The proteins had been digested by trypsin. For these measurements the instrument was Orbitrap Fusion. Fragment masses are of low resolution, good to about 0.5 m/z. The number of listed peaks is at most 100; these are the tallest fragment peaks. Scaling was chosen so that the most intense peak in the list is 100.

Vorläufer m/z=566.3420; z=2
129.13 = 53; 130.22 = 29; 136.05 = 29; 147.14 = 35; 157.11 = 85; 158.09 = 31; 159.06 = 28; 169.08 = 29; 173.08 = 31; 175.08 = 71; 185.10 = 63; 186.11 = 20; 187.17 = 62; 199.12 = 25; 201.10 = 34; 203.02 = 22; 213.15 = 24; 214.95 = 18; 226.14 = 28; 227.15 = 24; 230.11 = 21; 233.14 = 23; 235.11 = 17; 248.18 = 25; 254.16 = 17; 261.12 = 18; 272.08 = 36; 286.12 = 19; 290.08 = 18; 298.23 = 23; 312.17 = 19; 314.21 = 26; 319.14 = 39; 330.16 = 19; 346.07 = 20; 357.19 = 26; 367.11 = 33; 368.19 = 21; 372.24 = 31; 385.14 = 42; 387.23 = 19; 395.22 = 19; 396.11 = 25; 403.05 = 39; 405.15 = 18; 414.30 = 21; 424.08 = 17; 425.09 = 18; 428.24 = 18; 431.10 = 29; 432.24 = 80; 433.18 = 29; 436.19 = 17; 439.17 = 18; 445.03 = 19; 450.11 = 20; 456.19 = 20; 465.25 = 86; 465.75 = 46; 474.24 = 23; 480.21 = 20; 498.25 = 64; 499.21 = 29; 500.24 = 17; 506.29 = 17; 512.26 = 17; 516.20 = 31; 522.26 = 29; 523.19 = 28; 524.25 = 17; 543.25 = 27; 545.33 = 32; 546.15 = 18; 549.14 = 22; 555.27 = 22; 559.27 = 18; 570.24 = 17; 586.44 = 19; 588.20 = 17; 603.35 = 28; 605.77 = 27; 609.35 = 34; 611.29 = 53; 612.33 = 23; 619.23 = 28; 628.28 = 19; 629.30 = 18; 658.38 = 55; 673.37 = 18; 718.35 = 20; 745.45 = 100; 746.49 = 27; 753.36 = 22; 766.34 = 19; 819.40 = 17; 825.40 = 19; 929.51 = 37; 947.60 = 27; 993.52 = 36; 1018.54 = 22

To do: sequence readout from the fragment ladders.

Taking the precursor at m/z 566.3420 with its charge of 2+, we get a neutral mass of 1130.669 Da.

The y-ion series, read from the C-terminus, with a start of 19.018 (water plus a proton):
y1 147.14: +128.12 = K/Q
y2 248.18: +101.04 = T
y3 319.14: +70.96 = A
y4 432.24: +113.10 = L/I
y5 545.33: +113.09 = L/I
y6 658.38: +113.05 = L/I
y7 745.45: +87.07 = S
y9 1018.54: +273.09 = possibly C(+57.02) + L/I, or S + W
From the end of the y ladder to the whole peptide (MH+): 113.14 = L/I

b fragments, read from the N-terminus, starting with one proton (1.007):
b2 201.10: +200.09 = possibly A + E, or L/I + S, or T + V
b3 387.23: +186.13 = W
b4 474.24: +87.01 = S

Joining the ladders at b 201.10 and y 1018.54: 86.96 = S

Peptide: LSWSIILATK | calculated mass: 1130.670 Da. The steps do not tell L from I or K from Q, so the letters chosen there are not shown by the ladders.

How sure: 0.99
Identified fragments: 147.14 is y1, 248.18 is y2, 319.14 is y3, 432.24 is y4, 545.33 is y5, 658.38 is y6, 745.45 is y7, 1018.54 is y9, 201.10 is b2, 387.23 is b3, 474.24 is b4, 129.13 is y1-H2O, 230.11 is y2-H2O, 456.19 is b4-H2O, 173.08 is a2, 159.06 is Imm-W, 433.18 is y4 13C, 746.49 is y7 13C